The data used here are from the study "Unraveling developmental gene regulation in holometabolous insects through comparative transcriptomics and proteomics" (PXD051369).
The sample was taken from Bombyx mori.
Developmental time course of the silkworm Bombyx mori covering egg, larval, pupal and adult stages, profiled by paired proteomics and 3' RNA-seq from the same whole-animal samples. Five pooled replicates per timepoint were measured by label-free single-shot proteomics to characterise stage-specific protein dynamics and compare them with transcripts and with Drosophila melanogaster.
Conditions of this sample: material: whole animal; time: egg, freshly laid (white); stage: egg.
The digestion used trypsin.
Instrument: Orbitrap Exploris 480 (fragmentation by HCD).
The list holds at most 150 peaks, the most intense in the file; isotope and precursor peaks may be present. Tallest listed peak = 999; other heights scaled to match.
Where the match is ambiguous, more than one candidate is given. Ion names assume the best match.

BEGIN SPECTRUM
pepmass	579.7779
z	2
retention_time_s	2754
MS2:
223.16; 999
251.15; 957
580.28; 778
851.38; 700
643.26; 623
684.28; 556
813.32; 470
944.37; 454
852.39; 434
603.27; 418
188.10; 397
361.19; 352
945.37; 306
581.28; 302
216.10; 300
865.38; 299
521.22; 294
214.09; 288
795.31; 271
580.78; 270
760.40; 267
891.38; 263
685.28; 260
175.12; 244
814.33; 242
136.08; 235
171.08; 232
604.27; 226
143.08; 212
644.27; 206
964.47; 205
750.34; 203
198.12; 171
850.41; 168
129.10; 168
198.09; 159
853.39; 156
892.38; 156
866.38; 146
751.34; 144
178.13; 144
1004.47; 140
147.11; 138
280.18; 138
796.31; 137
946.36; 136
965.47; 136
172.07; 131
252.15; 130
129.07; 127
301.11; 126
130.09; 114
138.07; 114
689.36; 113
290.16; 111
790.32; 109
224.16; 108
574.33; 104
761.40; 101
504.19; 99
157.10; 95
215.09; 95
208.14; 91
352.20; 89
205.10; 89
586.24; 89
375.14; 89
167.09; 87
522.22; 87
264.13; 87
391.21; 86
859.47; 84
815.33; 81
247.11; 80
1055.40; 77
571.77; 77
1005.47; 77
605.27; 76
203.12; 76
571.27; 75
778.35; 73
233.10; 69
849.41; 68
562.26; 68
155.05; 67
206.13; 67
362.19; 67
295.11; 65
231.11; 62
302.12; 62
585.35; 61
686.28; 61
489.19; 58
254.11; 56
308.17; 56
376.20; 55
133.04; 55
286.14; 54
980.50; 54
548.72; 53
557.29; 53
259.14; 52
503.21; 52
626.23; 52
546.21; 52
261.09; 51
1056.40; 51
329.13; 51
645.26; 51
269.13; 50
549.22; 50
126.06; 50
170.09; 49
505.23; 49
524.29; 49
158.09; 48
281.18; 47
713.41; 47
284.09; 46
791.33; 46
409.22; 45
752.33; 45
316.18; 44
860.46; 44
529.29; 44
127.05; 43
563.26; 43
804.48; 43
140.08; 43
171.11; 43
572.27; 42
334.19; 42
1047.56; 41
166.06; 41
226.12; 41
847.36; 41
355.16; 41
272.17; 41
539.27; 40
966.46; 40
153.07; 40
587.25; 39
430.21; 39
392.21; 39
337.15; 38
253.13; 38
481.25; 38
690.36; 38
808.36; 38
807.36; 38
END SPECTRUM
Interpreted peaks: 175.12 (y1); 603.27 (y5); 750.34 (y6); 851.38 (y7); 964.47 (y8); 308.17 (b2); 409.22 (b3); 158.09 (y1-NH3); 489.19 (y4-NH3); 586.24 (y5-NH3); 290.16 (b2-H2O); 391.21 (b3-H2O); 167.09 (a1); 280.18 (a2); 571.27 (parent-NH3²⁺); 133.04 (imm(C(cam))); 281.18 (a2+i); 392.21 (b3-H2O+i); 571.77 (parent-NH3²⁺+i); 572.27 (parent-NH3²⁺+2i); 587.25 (y5-NH3+i); 604.27 (y5+i); 605.27 (y5+2i); 751.34 (y6+i); 852.39 (y7+i); 853.39 (y7+2i); 965.47 (y8+i)
Likeliest peptide: H(cam)LTFPGNC(cam)R
Assignment confidence: 60%
Close rivals: (cam)-HLTFPGNC(cam)R (30%)
Too few site-determining ions to place the modification firmly.